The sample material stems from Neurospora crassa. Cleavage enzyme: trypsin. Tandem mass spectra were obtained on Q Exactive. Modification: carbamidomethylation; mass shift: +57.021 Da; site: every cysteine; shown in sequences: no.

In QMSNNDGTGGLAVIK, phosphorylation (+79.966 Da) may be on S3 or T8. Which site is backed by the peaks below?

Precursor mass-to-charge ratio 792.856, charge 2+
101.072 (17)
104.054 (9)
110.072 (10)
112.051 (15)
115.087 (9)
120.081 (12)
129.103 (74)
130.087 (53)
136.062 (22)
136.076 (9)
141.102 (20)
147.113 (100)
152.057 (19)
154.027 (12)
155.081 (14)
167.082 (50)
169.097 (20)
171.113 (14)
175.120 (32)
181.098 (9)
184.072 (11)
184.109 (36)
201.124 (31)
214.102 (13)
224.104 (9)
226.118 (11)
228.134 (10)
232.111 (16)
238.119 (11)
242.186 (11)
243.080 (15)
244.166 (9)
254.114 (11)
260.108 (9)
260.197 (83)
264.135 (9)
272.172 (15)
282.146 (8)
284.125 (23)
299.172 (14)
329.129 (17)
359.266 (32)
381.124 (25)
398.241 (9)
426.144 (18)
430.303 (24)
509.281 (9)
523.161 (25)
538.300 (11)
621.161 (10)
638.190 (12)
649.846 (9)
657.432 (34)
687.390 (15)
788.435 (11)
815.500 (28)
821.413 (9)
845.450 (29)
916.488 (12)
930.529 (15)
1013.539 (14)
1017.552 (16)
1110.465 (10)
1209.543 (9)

The answer is S3, corresponding to QMS[+79.9663]NNDGTGGLAVIK. Localization to S3 is in line with y9 at 815.500 and y10 at 930.529; localization to T8 is not.

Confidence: almost certain, 99%
Peak labels:
147.113 y1
260.197 y2
359.266 y3
430.303 y4
657.432 y7
815.500 y9
930.529 y10
260.108 b2
129.103 y1-H2O
130.087 y1-NH3
242.186 y2-H2O
243.080 b2-NH3
329.129 b3-H3PO4
101.072 a1
232.111 a2
228.134 int GGL
299.172 int GGLA
104.054 imm(M)